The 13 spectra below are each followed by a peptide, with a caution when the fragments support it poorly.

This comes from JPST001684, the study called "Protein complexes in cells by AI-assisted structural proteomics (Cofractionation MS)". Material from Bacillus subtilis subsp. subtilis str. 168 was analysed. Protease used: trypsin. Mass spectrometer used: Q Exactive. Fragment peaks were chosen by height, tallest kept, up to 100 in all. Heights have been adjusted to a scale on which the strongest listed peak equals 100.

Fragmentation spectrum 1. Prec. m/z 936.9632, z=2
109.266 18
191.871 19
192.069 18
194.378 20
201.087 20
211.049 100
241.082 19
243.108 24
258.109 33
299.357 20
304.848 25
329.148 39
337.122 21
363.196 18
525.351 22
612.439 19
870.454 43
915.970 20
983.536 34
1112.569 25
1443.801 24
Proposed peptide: KLQEEELLETANQQEA (tentative, 60%)
Labelled peaks: 201.087 -> y(2)-H2O, 329.148 -> y(3)-H2O, 870.454 -> b(7), 983.536 -> b(8), 1112.569 -> b(9)

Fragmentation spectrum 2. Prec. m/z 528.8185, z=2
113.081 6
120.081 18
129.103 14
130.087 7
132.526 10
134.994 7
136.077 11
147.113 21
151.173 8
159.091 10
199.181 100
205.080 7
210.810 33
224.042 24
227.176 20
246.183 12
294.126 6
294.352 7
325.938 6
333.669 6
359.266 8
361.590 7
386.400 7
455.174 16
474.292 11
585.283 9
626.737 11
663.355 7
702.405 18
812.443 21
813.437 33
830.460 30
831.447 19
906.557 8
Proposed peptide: LLQDIDLVK (firm, 99%)
Elemental formula: C48H85N11O15
Mass error: -0.2 ppm
Order not shown by the fragments: D4-I5
Labelled peaks: 129.103 -> y(1)-H2O, 130.087 -> y(1)-NH3, 147.113 -> y(1), 199.181 -> a(2), 227.176 -> b(2), 246.183 -> y(2), 359.266 -> y(3), 474.292 -> y(4), 702.405 -> y(6), 813.437 -> y(7)-NH3, 830.460 -> y(7)

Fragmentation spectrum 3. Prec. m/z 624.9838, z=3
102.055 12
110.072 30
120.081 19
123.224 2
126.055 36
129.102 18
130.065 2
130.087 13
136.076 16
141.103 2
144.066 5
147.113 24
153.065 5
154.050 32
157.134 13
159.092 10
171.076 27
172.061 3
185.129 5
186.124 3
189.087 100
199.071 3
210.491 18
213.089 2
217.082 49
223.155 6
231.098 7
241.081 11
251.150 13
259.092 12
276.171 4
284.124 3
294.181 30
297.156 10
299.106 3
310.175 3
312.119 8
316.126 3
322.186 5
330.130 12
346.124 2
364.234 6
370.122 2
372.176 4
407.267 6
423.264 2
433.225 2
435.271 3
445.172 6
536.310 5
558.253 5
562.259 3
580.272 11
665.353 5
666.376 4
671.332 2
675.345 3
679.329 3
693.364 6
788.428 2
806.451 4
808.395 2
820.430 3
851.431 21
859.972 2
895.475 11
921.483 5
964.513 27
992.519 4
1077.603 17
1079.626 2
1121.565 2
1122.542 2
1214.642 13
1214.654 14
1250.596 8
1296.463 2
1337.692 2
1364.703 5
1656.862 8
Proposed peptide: SEEEAIHLLWEEIFK (firm, 99%)
Elemental formula: C87H129N19O27
Mass error: -0.5 ppm
Order not shown by the fragments: S1-E2, E4-I6
Labelled peaks: 102.055 -> imm E, 110.072 -> imm H, 120.081 -> imm F, 129.102 -> y(1)-H2O, 130.087 -> y(1)-NH3, 147.113 -> y(1), 157.134 -> internal-AI-CO, 159.092 -> imm W, 185.129 -> internal-AI, 189.087 -> a(2), 199.071 -> b(2)-H2O, 217.082 -> b(2), 223.155 -> internal-IH-CO, 231.098 -> internal-EE-CO, 241.081 -> internal-EE-H2O, 251.150 -> internal-IH, 259.092 -> internal-EE, 276.171 -> y(2)-H2O, 294.181 -> y(2), 312.119 -> internal-EEA-H2O, 322.186 -> internal-AIH, 330.130 -> internal-EEA, 346.124 -> b(3), 364.234 -> internal-IHL, 372.176 -> internal-EEI, 407.267 -> y(3), 435.271 -> internal-AIHL, 445.172 -> internal-WEE, 536.310 -> y(4), 558.253 -> internal-LWEE, 665.353 -> y(5), 820.430 -> y(13)-NH3^2, 851.431 -> y(6), 964.513 -> y(7), 1077.603 -> y(8), 1214.654 -> y(9), 1656.862 -> y(13)

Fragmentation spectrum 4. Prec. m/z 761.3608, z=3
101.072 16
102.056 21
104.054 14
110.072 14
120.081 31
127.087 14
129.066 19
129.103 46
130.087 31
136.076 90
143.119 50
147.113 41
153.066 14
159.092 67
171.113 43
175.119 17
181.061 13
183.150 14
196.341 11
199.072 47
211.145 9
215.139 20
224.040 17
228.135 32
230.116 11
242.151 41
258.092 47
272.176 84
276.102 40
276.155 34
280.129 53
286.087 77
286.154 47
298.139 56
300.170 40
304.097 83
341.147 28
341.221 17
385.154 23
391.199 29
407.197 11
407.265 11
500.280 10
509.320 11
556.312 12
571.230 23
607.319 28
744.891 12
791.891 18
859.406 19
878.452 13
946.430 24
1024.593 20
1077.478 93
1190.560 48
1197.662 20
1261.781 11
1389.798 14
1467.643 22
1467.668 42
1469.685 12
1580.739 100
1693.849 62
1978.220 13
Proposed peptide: EC[+71.0371]VWILNYLMSHDSLMEK (good, 90%)
Labelled peaks: 102.056 -> a(1), 104.054 -> imm M, 110.072 -> imm H, 129.103 -> y(1)-H2O, 130.087 -> y(1)-NH3, 136.076 -> imm Y, 147.113 -> y(1), 159.092 -> imm W, 228.135 -> internal-LN, 272.176 -> internal-WI-CO, 276.102 -> a(2), 276.155 -> y(2), 286.087 -> b(2)-H2O, 286.154 -> internal-VW, 300.170 -> internal-WI, 304.097 -> b(2), 341.221 -> internal-ILN, 385.154 -> b(3)-H2O, 391.199 -> internal-LNY, 407.197 -> y(3), 571.230 -> b(4)-H2O, 607.319 -> y(5), 859.406 -> y(7), 946.430 -> y(8), 1077.478 -> y(9), 1190.560 -> y(10), 1467.668 -> y(12), 1580.739 -> y(13), 1693.849 -> y(14)

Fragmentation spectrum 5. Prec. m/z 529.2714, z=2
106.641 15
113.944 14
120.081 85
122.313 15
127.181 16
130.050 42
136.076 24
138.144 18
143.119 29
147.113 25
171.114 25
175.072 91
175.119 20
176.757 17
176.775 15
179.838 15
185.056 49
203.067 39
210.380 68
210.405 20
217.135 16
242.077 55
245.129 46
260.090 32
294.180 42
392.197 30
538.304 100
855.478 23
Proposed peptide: DSGLFPFFK (firm, 99%)
Elemental formula: C53H72N10O13
Mass error: +0.2 ppm
Order not shown by the fragments: D1-S2, L4-F5, P6-F7
Labelled peaks: 120.081 -> imm F, 143.119 -> internal-GL-CO, 147.113 -> y(1), 171.114 -> internal-GL, 175.072 -> a(2), 185.056 -> b(2)-H2O, 203.067 -> b(2), 217.135 -> internal-FP-CO, 242.077 -> b(3)-H2O, 245.129 -> internal-FP, 260.090 -> b(3), 294.180 -> y(2), 392.197 -> internal-FPF, 538.304 -> y(4), 855.478 -> y(7)

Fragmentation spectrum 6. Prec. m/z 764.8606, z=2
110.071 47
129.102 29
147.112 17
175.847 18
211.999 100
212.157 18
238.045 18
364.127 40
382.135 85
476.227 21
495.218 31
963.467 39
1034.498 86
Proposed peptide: EDHIAGEITSAEEK (good, 90%)
Elemental formula: C63H101N17O27
Mass error: +0.9 ppm
Order not shown by the fragments: E1-H3, G6-E13
Labelled peaks: 110.071 -> imm H, 129.102 -> y(1)-H2O, 147.112 -> y(1), 364.127 -> b(3)-H2O, 382.135 -> b(3), 495.218 -> b(4), 963.467 -> y(9), 1034.498 -> y(10)

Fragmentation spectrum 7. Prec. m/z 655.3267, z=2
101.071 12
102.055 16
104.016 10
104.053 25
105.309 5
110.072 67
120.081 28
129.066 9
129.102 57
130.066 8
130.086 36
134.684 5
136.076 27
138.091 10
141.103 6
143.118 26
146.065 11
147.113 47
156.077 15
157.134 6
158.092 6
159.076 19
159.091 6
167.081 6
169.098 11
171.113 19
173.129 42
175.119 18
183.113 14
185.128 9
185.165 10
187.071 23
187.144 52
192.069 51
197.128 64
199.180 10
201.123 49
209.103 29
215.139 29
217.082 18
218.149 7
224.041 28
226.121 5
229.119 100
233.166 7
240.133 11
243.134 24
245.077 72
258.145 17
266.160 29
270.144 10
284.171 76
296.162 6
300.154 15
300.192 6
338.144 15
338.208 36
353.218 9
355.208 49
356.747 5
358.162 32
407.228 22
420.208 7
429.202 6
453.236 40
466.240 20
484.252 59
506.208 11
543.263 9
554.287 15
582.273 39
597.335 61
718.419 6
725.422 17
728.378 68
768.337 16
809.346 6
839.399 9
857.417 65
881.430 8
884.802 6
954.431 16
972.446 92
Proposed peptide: [Gln->pyro-Glu]-QILDEMLEAHK (firm, 99%)
Elemental formula: C57H92N14O19S
Mass error: +0.4 ppm
Order not shown by the fragments: Q1-I2
Labelled peaks: 101.071 -> imm Q, 102.055 -> imm E, 104.053 -> imm M, 110.072 -> imm H, 129.102 -> y(1)-H2O, 130.086 -> y(1)-NH3, 147.113 -> y(1), 197.128 -> a(2), 201.123 -> internal-LD-CO, 209.103 -> internal-AH, 215.139 -> internal-LE-CO, 217.082 -> internal-DE-CO, 229.119 -> internal-LD, 243.134 -> internal-LE, 245.077 -> internal-DE, 266.160 -> y(2)-H2O, 284.171 -> y(2), 338.144 -> internal-EAH, 338.208 -> b(3), 355.208 -> y(3), 358.162 -> internal-LDE, 420.208 -> y(7)-H2O^2, 453.236 -> b(4), 466.240 -> y(4)-H2O, 484.252 -> y(4), 543.263 -> y(9)^2, 582.273 -> b(5), 597.335 -> y(5), 728.378 -> y(6), 839.399 -> y(7)-H2O, 857.417 -> y(7), 954.431 -> y(8)-H2O, 972.446 -> y(8)

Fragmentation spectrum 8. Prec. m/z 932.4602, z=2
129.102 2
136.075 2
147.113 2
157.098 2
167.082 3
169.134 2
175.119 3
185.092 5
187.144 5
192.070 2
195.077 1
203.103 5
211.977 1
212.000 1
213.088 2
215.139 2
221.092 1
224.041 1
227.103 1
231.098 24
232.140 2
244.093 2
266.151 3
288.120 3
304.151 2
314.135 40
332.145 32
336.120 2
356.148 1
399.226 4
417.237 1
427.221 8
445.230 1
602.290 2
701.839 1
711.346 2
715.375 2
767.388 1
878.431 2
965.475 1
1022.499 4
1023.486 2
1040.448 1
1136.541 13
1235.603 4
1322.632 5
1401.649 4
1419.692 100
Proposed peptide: TETIPSVNGSYLTYYR (firm, 99%)
Elemental formula: C84H126N20O28
Mass error: +0.4 ppm
Order not shown by the fragments: T1-E2, T13-Y15
Labelled peaks: 136.075 -> imm Y, 157.098 -> internal-PS-CO, 167.082 -> internal-PS-H2O, 175.119 -> y(1), 185.092 -> internal-PS, 187.144 -> internal-TI-CO, 203.103 -> a(2), 213.088 -> b(2)-H2O, 215.139 -> internal-TI, 231.098 -> b(2), 304.151 -> a(3), 314.135 -> b(3)-H2O, 332.145 -> b(3), 399.226 -> internal-TIPS, 417.237 -> a(4), 427.221 -> b(4)-H2O, 445.230 -> b(4), 602.290 -> y(4), 701.839 -> y(12)-NH3^2, 715.375 -> y(5), 878.431 -> y(6), 965.475 -> y(7), 1022.499 -> y(8), 1136.541 -> y(9), 1235.603 -> y(10), 1322.632 -> y(11), 1419.692 -> y(12)

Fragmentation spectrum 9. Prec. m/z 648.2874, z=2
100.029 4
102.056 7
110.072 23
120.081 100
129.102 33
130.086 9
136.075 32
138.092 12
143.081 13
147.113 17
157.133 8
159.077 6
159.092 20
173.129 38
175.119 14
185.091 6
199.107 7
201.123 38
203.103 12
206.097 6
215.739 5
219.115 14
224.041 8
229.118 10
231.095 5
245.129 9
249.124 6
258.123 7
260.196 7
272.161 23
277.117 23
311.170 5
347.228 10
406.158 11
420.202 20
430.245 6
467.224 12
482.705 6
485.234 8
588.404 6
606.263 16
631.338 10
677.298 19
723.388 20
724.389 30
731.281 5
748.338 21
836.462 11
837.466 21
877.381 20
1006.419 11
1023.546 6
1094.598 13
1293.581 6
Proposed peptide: AAFEEAAADMGGR (firm, 99%)
Elemental formula: C53H82N16O20S
Mass error: -0.7 ppm
Order not shown by the fragments: A8-D9, M10-G12
Labelled peaks: 102.056 -> imm E, 120.081 -> imm F, 143.081 -> b(2), 175.119 -> y(1), 406.158 -> internal-FEE, 420.202 -> y(4), 606.263 -> y(6), 677.298 -> y(7), 748.338 -> y(8), 877.381 -> y(9), 1006.419 -> y(10)

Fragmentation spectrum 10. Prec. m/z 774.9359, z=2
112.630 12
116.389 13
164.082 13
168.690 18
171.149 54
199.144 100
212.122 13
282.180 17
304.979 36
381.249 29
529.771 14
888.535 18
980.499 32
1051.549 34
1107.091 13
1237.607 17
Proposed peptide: VVISVAGNISDSFIK (tentative, 60%)
Labelled peaks: 171.149 -> a(2), 199.144 -> b(2), 381.249 -> b(4)-H2O, 980.499 -> y(9), 1051.549 -> y(10)

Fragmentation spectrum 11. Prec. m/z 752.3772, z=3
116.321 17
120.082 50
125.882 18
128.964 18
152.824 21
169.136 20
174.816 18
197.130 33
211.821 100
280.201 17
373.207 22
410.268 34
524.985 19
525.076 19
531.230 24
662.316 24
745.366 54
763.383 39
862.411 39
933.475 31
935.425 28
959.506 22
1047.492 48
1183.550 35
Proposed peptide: [Gln->pyro-Glu]-QHAASAITPVIFTNTSEEDLK (good, 90%)
Elemental formula: C99H155N25O35
Mass error: -0.9 ppm
Order not shown by the fragments: Q1-I7, P9-V10, F12-T13, N14-K21
Labelled peaks: 120.082 -> imm F, 373.207 -> internal-SAIT, 531.230 -> b(6)-H2O, 662.316 -> b(7), 745.366 -> b(8)-H2O, 763.383 -> b(8), 935.425 -> y(8), 959.506 -> b(10), 1183.550 -> y(10)

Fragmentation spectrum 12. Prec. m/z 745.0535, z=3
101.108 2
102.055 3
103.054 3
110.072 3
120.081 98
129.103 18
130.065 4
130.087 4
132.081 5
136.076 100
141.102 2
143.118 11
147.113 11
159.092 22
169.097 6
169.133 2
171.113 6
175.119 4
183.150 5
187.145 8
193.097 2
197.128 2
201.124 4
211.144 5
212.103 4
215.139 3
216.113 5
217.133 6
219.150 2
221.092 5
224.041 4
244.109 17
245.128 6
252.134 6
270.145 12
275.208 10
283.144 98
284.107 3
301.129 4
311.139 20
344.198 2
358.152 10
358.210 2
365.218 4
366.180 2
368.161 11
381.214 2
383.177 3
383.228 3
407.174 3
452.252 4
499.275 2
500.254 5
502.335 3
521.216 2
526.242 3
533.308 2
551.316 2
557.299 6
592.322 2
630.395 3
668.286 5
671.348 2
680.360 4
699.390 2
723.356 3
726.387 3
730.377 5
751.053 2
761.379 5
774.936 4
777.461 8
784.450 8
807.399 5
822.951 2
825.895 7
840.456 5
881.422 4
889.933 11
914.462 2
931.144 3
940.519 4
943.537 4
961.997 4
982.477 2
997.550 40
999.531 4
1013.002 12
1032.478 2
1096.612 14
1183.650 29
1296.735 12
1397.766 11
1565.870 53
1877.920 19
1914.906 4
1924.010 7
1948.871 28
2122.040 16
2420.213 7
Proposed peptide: FYGWNPATLSVGYFQNIKK (firm, 99%)
Elemental formula: C108H153N25O27
Mass error: +0.8 ppm
Order not shown by the fragments: F1-Y2, P6-A7, N16-I17
Labelled peaks: 101.108 -> imm K, 120.081 -> imm F, 129.103 -> y(1)-H2O, 130.087 -> y(1)-NH3, 136.076 -> imm Y, 141.102 -> internal-PA-CO, 147.113 -> y(1), 159.092 -> imm W, 169.097 -> internal-PA, 187.145 -> internal-TL-CO, 193.097 -> internal-YG-CO, 197.128 -> internal-TL-H2O, 201.124 -> internal-LS, 212.103 -> internal-NP, 215.139 -> internal-TL, 216.113 -> internal-GW-CO, 221.092 -> internal-YG, 244.109 -> internal-GW, 252.134 -> internal-PAT-H2O, 270.145 -> internal-PAT, 275.208 -> y(2), 283.144 -> a(2), 301.129 -> internal-WN, 311.139 -> b(2), 358.152 -> internal-GWN, 368.161 -> b(3), 383.228 -> internal-PATL, 407.174 -> internal-YGW, 499.275 -> y(8)^2, 502.335 -> y(4), 521.216 -> internal-YGWN, 592.322 -> y(10)^2, 630.395 -> y(5), 668.286 -> b(5), 699.390 -> y(12)^2, 726.387 -> y(13)-NH3^2, 774.936 -> y(14)-NH3^2, 777.461 -> y(6), 840.456 -> y(15)^2, 940.519 -> y(7), 961.997 -> y(17)^2, 997.550 -> y(8), 1032.478 -> b(9)-H2O, 1096.612 -> y(9), 1183.650 -> y(10), 1296.735 -> y(11), 1397.766 -> y(12), 1565.870 -> y(14)

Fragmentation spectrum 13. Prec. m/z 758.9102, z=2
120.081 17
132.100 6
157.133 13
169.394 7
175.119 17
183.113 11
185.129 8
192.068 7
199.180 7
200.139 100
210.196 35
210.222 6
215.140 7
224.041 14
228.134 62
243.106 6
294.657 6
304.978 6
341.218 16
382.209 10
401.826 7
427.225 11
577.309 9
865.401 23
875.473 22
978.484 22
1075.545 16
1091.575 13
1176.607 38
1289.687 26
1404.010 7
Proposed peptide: NILTAEGLQVMATR (good, 90%)
Elemental formula: C64H113N19O21S
Mass error: -1.4 ppm
Order not shown by the fragments: N1-I2, A5-E6, G7-Q9, V10-T13
Labelled peaks: 175.119 -> y(1), 200.139 -> a(2), 215.140 -> internal-LT, 228.134 -> b(2), 341.218 -> b(3), 577.309 -> y(5), 875.473 -> y(8), 1075.545 -> y(10), 1176.607 -> y(11), 1289.687 -> y(12)